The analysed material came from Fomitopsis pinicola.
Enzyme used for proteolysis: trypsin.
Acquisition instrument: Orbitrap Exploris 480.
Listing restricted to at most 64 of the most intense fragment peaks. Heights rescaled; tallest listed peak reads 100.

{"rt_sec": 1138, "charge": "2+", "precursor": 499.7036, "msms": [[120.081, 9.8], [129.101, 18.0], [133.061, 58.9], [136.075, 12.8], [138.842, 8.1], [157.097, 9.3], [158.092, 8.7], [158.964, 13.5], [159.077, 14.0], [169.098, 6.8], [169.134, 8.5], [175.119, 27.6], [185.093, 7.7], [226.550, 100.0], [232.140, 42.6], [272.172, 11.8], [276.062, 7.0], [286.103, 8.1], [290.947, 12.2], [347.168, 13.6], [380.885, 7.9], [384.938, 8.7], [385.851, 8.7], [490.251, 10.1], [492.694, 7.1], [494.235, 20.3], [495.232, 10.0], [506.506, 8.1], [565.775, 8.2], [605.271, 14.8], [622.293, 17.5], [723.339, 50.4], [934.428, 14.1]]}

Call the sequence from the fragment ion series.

The precursor ion at m/z 499.7036 carries charge 2+, so its neutral mass is 997.393 Da.

y ladder, starting at 19.018 for water plus a proton, read from the C-terminus:
y1 175.119: +156.101 = R
y2 232.140: +57.021 = G
y3 347.168: +115.028 = D
y4 494.235: +147.067 = F
y5 622.293: +128.058 = Q
y6 723.339: +101.046 = T
Subtract the last y ion from the whole peptide (MH+): 275.06 = a gap consistent with C(+57.02) + D

Together the steps give [275.06]TQFDGR, with each open stretch written as its mass.

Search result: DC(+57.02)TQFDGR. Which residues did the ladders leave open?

275.06 = DC(+57.02) (calculated 275.058)
Calculated mass 997.392 Da; observed 997.393 Da.

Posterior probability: 0.99
Fragment annotation: {"imm(F)": 120.081, "y_1-NH3": 158.092, "y_1": 175.119, "y_2": 232.140, "b_2": 276.062, "y_3": 347.168, "y_4": 494.235, "y_5-NH3": 605.271, "y_5": 622.293, "y_6": 723.339}